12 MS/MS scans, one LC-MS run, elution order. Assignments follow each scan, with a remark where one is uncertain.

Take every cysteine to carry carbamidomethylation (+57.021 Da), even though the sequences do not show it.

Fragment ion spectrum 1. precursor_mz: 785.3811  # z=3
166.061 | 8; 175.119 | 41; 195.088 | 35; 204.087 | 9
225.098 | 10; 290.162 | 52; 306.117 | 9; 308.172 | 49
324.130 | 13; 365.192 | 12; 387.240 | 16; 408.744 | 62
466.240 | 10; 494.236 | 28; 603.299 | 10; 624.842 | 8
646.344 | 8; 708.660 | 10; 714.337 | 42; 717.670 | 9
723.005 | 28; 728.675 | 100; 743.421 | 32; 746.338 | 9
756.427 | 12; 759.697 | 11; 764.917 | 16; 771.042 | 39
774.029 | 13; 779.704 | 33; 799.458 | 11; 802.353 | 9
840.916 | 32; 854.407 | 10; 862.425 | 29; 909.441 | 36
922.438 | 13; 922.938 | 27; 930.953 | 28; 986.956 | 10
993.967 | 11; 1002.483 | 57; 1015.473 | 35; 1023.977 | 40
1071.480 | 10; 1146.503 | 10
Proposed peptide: GIHGEHSESEGGVFDLSNK(carb)RR
Certainty: 0.35
Other candidates: something else (0.65)
Peak labels: y1 175.119 | int. HG 195.088 | int. HS 225.098 | b3-H2O 290.162 | int. HGE-H2O 306.117 | b3 308.172 | int. HGE 324.130 | b4 365.192 | y6^2 408.744 | a5 466.240 | b5 494.236 | y11^2 646.344 | y19^3 728.675 | prec-NH3^3 779.704 | y6-NH3 799.458 | y15^2 862.425 | y16-NH3^2 922.438 | y16-NH3^2 13C 922.938 | y16^2 930.953 | y17-NH3^2 986.956 | y18-NH3^2 1015.473 | y18^2 1023.977

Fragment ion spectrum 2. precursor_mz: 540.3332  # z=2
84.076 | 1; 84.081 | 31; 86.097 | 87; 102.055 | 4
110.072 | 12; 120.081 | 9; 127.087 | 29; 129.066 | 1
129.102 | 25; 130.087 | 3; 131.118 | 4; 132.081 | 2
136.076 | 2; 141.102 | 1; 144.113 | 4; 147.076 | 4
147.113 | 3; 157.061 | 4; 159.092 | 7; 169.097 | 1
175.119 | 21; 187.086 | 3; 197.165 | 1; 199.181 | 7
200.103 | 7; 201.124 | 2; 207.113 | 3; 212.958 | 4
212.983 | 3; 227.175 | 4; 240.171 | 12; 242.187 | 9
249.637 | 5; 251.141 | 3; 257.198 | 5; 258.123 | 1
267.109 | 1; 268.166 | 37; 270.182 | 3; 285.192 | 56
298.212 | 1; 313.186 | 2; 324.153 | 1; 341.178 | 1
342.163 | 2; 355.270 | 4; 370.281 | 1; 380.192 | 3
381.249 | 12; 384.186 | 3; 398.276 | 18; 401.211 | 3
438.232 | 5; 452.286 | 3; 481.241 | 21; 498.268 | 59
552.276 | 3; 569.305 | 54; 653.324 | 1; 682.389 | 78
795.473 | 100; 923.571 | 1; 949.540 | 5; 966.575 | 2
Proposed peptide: IK(carb)IIAPPER
Certainty: 0.90
Other candidates: -
Peak labels: imm. L/I 86.097 | imm. E 102.055 | int. AP-CO 141.102 | int. AP 169.097 | y1 175.119 | int. II-CO 199.181 | int. II 227.175 | y4^2 249.637 | a2 257.198 | b2-NH3 268.166 | b2 285.192 | int. IIA 298.212 | int. PPE 324.153 | a3 370.281 | b3-NH3 381.249 | y3-NH3 384.186 | b3 398.276 | y3 401.211 | y4-NH3 481.241 | y4 498.268 | y5-NH3 552.276 | y5 569.305 | y6 682.389 | y7 795.473 | y8-NH3 949.540 | y8 966.575

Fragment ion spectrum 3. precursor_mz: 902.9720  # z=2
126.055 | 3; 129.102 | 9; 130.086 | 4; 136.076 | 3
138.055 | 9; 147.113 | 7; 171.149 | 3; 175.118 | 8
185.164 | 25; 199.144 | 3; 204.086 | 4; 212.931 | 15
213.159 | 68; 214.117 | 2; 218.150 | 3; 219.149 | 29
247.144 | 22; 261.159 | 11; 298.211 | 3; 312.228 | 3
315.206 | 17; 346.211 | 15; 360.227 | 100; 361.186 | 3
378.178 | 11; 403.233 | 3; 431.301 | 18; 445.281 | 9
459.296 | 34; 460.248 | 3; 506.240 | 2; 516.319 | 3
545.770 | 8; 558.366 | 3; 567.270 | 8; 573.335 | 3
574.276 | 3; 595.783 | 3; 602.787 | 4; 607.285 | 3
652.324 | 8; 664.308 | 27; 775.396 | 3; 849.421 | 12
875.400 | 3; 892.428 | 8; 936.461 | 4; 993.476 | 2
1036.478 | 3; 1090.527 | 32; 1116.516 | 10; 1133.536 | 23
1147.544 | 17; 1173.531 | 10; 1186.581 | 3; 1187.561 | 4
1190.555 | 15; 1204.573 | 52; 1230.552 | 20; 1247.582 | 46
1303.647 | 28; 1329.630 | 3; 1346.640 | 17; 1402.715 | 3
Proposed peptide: unidentified

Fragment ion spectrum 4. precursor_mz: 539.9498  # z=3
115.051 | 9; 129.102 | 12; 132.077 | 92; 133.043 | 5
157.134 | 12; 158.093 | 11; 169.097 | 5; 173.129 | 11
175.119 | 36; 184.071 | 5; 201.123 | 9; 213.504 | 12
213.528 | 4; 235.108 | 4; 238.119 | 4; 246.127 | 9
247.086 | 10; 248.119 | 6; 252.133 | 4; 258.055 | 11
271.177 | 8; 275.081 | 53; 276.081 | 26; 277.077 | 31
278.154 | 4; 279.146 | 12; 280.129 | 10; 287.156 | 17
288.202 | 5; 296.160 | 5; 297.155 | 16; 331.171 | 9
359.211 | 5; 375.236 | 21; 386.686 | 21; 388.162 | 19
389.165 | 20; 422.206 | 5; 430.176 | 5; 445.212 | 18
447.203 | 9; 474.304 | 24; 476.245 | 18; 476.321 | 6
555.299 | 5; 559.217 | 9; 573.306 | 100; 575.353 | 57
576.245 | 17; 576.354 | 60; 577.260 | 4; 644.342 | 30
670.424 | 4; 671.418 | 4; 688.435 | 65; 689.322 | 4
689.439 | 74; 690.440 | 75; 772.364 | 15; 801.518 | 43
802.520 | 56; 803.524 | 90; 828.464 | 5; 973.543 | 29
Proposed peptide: M(ox)QK(carb)EITALAPPTMK
Certainty: 0.60
Other candidates: (carb)-M(ox)QKEITALAPPTMK (0.30)
The peaks do not settle the modification site.
Peak labels under the best match: y1-H2O 129.102 | y2 278.154 | y5^2 287.156 | b6-H2O^2 386.686 | b7-H2O^2 422.206 | b3-NH3 430.176 | b3 447.203 | y5-H2O 555.299 | b4-NH3 559.217 | y5 573.306 | b4 576.245 | y6 644.342 | b5 689.322 | b6-H2O 772.364 | y8 828.464

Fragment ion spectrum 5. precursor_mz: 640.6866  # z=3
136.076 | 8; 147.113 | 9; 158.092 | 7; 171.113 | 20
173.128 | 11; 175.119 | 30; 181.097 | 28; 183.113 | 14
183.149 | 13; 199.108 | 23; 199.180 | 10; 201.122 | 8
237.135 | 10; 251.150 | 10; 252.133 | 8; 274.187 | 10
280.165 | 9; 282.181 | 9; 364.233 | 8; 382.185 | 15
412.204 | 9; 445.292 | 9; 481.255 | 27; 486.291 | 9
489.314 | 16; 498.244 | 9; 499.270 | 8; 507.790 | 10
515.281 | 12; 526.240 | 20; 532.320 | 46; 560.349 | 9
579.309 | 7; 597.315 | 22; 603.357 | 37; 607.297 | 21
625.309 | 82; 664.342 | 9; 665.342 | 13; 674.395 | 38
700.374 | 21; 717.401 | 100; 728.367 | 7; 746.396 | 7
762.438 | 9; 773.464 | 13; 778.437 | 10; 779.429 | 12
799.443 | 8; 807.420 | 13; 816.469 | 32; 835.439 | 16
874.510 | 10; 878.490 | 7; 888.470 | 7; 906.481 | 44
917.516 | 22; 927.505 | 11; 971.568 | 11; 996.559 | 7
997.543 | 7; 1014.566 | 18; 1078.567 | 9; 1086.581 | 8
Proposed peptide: TLYQTGKLAQVVSELNR
Certainty: 0.25
Other candidates: LHIIEVGQPPAGNTPFTK at M+1 (0.20); something else (0.55)
More than one peptide fits the precursor and some of the fragments.
Peak labels under the best match: imm. Y 136.076 | y1-NH3 158.092 | y1 175.119 | y9-H2O^2 499.270 | b6 664.342 | y6-NH3 700.374 | y6 717.401 | y7-NH3 799.443 | y7 816.469 | y8-NH3 927.505 | y9-H2O 997.543

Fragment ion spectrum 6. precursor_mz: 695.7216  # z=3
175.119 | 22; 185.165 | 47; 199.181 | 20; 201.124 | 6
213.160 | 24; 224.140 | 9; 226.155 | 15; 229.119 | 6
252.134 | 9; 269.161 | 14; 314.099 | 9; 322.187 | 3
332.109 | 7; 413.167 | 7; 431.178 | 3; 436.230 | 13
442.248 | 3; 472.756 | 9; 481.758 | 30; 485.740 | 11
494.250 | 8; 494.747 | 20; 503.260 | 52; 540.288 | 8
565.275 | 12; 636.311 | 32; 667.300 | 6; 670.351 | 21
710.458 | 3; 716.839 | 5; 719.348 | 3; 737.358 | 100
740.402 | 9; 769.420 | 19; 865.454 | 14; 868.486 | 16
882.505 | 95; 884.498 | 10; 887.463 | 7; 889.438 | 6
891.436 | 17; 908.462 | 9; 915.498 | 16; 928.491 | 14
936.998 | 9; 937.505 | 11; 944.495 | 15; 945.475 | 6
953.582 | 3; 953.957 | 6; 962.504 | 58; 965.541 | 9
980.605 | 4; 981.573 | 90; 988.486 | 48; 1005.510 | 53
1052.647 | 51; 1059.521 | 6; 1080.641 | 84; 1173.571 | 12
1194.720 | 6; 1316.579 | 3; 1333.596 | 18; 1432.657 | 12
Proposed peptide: IVVELRGDVVPK(carb)TAENFR
Certainty: 0.90
Other candidates: -
Peak labels: y1 175.119 | a2 185.165 | int. VE-CO 201.124 | b2 213.160 | int. VE 229.119 | int. PK(carb) 269.161 | y2 322.187 | y3 436.230 | y8-H2O^2 494.250 | y8-NH3^2 494.747 | y8^2 503.260 | y4 565.275 | y5 636.311 | b6 710.458 | y6-H2O 719.348 | y6 737.358 | b8 882.505 | y15^2 887.463 | y7-NH3 891.436 | y7 908.462 | y16-NH3^2 928.491 | y16^2 936.998 | y16^2 13C 937.505 | a9 953.582 | b9 981.573 | y8-NH3 988.486 | y8 1005.510 | a10 1052.647 | b10 1080.641

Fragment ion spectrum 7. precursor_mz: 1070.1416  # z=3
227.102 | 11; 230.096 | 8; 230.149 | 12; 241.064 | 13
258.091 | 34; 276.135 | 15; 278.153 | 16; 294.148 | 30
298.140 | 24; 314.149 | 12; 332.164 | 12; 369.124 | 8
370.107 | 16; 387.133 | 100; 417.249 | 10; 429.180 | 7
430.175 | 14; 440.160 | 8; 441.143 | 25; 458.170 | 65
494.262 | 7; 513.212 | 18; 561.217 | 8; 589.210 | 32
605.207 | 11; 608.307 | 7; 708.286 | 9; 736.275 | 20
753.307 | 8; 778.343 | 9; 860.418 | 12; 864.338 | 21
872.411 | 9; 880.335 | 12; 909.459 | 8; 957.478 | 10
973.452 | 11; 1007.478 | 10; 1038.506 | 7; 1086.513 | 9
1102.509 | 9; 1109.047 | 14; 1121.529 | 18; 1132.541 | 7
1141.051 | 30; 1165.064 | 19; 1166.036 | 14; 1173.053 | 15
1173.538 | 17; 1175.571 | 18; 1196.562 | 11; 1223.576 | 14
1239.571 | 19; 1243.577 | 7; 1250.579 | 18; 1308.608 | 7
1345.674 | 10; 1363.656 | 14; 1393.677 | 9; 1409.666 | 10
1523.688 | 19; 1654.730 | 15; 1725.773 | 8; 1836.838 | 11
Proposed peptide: CPEAMFQPSFLGM(diox)ESAGIHETTYNSIMK
Certainty: 0.30
Other candidates: CPESMFQPSFLGMESAGIHETTYNSIM(ox)K (0.10); something else (0.60)
More than one peptide fits the precursor and some of the fragments.
Peak labels under the best match: a2 230.096 | b2 258.091 | y2 278.153 | int. PEA 298.140 | int. SIM 332.164 | b3-H2O 369.124 | b3 387.133 | int. PEAM 429.180 | a4 430.175 | b4-H2O 440.160 | b4 458.170 | a5 561.217 | b5 589.210 | a6 708.286 | b6 736.275 | b7 864.338 | y8 957.478 | y9 1086.513 | y21^2 1173.053 | y10 1223.576 | y12 1393.677

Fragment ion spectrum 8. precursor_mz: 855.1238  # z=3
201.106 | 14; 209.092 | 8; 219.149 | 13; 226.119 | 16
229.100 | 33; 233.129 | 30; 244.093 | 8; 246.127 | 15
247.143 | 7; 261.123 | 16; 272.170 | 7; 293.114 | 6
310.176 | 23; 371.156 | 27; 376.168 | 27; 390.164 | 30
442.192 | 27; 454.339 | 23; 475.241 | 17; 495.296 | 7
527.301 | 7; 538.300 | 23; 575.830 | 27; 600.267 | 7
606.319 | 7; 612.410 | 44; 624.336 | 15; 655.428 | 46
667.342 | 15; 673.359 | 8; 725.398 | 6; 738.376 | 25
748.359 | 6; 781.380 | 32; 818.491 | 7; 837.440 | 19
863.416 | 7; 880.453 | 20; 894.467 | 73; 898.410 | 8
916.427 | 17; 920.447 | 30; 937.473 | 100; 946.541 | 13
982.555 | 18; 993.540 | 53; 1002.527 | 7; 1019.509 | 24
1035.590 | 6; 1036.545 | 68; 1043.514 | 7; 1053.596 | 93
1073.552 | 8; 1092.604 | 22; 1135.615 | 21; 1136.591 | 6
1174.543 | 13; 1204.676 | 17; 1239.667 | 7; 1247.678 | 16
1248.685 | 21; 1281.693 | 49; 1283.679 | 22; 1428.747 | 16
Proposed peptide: KVIISAPSADAPMFVVGVNEGK(carb)YK
Certainty: 0.90
Other candidates: -
Peak labels: int. PM-CO 201.106 | int. FV-CO 219.149 | int. PM 229.100 | int. NE 244.093 | int. FV 247.143 | y2 310.176 | int. PSAD 371.156 | int. PMF 376.168 | int. PSADA 442.192 | b4 454.339 | int. PMFV 475.241 | b11^2 527.301 | y4 538.300 | b12^2 575.830 | b6 612.410 | y5 667.342 | y6 781.380 | y7-NH3 863.416 | y7 880.453 | y8-NH3 920.447 | y8 937.473 | b10 982.555 | y9-NH3 1019.509 | b11-H2O 1035.590 | y9 1036.545 | b11 1053.596 | y10 1135.615 | b13 1281.693 | b14 1428.747

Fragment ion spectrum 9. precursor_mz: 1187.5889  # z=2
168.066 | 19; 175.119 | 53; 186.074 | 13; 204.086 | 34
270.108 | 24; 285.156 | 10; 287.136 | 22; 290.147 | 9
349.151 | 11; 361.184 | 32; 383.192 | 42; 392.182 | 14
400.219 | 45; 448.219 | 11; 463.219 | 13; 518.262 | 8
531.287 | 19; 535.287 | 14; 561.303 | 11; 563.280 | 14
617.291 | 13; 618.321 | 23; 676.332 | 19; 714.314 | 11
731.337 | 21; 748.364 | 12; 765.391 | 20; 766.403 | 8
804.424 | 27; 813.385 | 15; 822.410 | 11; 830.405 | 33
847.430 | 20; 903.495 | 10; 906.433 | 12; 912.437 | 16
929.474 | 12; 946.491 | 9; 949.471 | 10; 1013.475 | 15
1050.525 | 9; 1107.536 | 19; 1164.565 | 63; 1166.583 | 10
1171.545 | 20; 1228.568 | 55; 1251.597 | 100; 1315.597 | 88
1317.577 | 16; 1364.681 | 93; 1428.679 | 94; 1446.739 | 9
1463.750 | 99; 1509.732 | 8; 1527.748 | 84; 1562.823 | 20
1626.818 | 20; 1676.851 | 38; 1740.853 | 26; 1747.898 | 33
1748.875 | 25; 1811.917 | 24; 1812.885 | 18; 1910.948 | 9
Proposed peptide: K(carb)DLYANVVLSGGTTM(ox)FSGIADR
Certainty: 0.85
Other candidates: something else (0.15)
Peak labels: y1 175.119 | b2-NH3 270.108 | int. ANV 285.156 | b2 287.136 | y2 290.147 | int. YAN 349.151 | y3 361.184 | b3-NH3 383.192 | int. DLY 392.182 | b3 400.219 | int. YANV 448.219 | int. DLYA 463.219 | y5 531.287 | a4 535.287 | b4 563.280 | b5-NH3 617.291 | y6 618.321 | b6-NH3 731.337 | b6 748.364 | y7 765.391 | b7-NH3 830.405 | b7 847.430 | b8-NH3 929.474 | b8 946.491 | y9-CH4SO 949.471 | y9 1013.475 | y10-CH4SO 1050.525 | y12-CH4SO 1164.565 | y11 1171.545 | y12 1228.568 | y13-CH4SO 1251.597 | y13 1315.597 | y14-CH4SO 1364.681 | y14 1428.679 | y15-CH4SO 1463.750 | y15-H2O 1509.732 | y15 1527.748 | y16-CH4SO 1562.823 | y16 1626.818 | y17 1740.853 | y18-CH4SO 1747.898

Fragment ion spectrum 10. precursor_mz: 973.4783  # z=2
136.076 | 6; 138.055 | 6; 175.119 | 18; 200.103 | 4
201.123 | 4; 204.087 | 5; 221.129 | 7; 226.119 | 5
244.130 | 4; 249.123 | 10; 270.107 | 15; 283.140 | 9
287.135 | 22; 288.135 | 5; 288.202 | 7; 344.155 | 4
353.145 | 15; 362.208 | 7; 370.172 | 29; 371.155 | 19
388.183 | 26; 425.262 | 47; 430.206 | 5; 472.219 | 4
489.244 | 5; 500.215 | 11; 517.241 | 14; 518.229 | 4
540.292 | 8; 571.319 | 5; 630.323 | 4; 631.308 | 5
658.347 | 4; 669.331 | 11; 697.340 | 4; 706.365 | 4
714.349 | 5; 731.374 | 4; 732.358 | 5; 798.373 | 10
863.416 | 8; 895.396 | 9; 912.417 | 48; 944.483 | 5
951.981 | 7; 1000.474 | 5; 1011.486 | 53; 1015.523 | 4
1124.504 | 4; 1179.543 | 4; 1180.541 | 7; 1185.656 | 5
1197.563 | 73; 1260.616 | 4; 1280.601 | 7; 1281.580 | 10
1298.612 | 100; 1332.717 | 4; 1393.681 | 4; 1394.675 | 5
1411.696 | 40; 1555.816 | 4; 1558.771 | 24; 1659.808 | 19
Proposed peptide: DK(carb)TFLTWVNEEDHLR
Certainty: 0.90
Other candidates: -
Peak labels: y1 175.119 | int. TF-CO 221.129 | int. TF 249.123 | b2-NH3 270.107 | b2 287.135 | int. TW 288.135 | y2 288.202 | int. TFL 362.208 | b3-H2O 370.172 | b3-NH3 371.155 | b3 388.183 | y3 425.262 | b4-H2O 517.241 | b4-NH3 518.229 | y4 540.292 | b5-H2O 630.323 | b5-NH3 631.308 | y5 669.331 | y11-H2O^2 697.340 | b6-H2O 731.374 | b6-NH3 732.358 | y6 798.373 | y7-NH3 895.396 | y7 912.417 | y8 1011.486 | y9-H2O 1179.543 | y9-NH3 1180.541 | y9 1197.563 | y10-H2O 1280.601 | y10-NH3 1281.580 | y10 1298.612 | y11-H2O 1393.681 | y11-NH3 1394.675 | y11 1411.696 | y12 1558.771 | y13 1659.808

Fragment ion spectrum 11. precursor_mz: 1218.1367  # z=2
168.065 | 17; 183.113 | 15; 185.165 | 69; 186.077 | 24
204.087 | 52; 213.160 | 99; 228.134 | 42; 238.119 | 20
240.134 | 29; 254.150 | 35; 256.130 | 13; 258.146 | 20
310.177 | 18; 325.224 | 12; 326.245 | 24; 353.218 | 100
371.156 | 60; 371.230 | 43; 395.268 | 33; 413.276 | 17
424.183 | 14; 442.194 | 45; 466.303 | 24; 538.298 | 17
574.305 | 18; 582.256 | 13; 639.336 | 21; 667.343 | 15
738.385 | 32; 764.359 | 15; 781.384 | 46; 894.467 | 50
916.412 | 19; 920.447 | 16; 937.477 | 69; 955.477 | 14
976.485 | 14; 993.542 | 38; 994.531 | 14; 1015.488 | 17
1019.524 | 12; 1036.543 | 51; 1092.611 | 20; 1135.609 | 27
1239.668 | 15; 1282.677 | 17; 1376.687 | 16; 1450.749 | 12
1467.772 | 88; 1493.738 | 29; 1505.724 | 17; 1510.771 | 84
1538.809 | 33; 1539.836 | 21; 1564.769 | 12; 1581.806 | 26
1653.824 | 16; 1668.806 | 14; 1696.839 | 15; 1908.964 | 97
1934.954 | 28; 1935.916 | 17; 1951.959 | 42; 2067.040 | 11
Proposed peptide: VIISAPSADAPMFVVGVNEGK(carb)YK
Certainty: 0.90
Other candidates: -
Peak labels: a2 185.165 | b2 213.160 | int. SAP-H2O 238.119 | int. SAP 256.130 | y2 310.177 | b3 326.245 | int. PSAD 371.156 | b4-H2O 395.268 | b4 413.276 | int. PSADA 442.194 | b5-H2O 466.303 | y4 538.298 | int. PMFVV 574.305 | y5 667.343 | y6-NH3 764.359 | y6 781.384 | y8-NH3 920.447 | y8 937.477 | y18^2 976.485 | y9-NH3 1019.524 | y9 1036.543 | y10 1135.609 | y11 1282.677 | y13-NH3 1493.738 | y13 1510.771 | y14-NH3 1564.769 | y14 1581.806 | y15 1696.839 | y18 1951.959

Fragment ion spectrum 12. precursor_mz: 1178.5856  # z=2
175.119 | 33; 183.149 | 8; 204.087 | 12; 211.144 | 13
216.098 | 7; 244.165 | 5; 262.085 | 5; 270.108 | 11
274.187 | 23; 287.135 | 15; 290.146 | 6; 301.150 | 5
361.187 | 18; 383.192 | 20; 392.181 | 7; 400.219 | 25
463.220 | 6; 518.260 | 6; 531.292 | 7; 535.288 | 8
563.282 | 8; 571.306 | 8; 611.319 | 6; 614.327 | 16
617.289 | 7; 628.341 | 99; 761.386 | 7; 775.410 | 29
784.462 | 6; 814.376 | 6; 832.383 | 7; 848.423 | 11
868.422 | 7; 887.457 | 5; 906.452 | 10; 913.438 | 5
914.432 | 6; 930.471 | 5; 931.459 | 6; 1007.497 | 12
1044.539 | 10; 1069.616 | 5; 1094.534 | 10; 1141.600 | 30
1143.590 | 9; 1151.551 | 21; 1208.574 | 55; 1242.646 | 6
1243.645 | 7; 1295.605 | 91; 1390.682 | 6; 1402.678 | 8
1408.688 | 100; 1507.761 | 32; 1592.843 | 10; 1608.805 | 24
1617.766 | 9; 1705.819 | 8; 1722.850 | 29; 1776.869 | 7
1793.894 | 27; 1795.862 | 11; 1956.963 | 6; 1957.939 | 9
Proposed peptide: (carb)-KDLYANTVLSGGSTMFPGIADR
Certainty: 0.75
Other candidates: K(carb)DLYANTVLSGGSTMFPGIADR (0.15)
The peaks do not settle the modification site.
Peak labels under the best match: y1 175.119 | int. NT 216.098 | b2-NH3 270.108 | b2 287.135 | y2 290.146 | y3 361.187 | b3-NH3 383.192 | int. DLY 392.181 | b3 400.219 | int. DLYA 463.220 | y5 531.292 | a4 535.288 | b4 563.282 | y6-NH3 611.319 | b5-NH3 617.289 | y6 628.341 | y7 775.410 | b7-NH3 832.383 | y8 906.452 | b17^2 913.438 | b8-H2O 930.471 | b8-NH3 931.459 | y9 1007.497 | b9-NH3 1044.539 | y10 1094.534 | y11 1151.551 | y12 1208.574 | y13 1295.605 | y14-H2O 1390.682 | y14 1408.688 | y15 1507.761 | y16 1608.805 | y17-NH3 1705.819 | y17 1722.850 | y18-NH3 1776.869 | y18 1793.894 | y19 1956.963

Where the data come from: This one is from Dreissena polymorpha. The digest was prepared with trypsin. Mass spectrometer: Q Exactive HF.